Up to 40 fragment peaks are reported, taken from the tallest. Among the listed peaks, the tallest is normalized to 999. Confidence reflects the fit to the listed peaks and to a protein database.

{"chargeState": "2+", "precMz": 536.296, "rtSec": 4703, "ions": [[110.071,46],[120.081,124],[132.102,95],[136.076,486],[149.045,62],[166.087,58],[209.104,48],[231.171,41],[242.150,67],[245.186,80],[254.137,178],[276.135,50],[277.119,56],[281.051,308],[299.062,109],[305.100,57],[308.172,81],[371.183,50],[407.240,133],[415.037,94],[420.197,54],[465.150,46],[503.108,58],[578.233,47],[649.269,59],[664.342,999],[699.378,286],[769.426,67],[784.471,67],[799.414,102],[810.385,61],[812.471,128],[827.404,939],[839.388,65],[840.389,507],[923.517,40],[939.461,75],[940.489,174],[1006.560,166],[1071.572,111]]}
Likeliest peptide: HAVVQEYIL, 99%
Taxon: Homo sapiens
Annotation:
b6 664.34
b7 827.40
immonium Y 136.08
b8 940.49
b4 407.24
a7 799.41
y1 132.10
b3 308.17
y2 245.19
b7-NH3 810.39
b2 209.10
immonium H 110.07

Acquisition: The sample comes from Homo sapiens. Experimental condition: material: primary tumor tissue (rectum); clinical group: rectum adenocarcinoma; extract: HLA class I peptides (W6/32 immunoprecipitation). Measurement was carried out with no protease digestion. Source instrument: Orbitrap Ascend.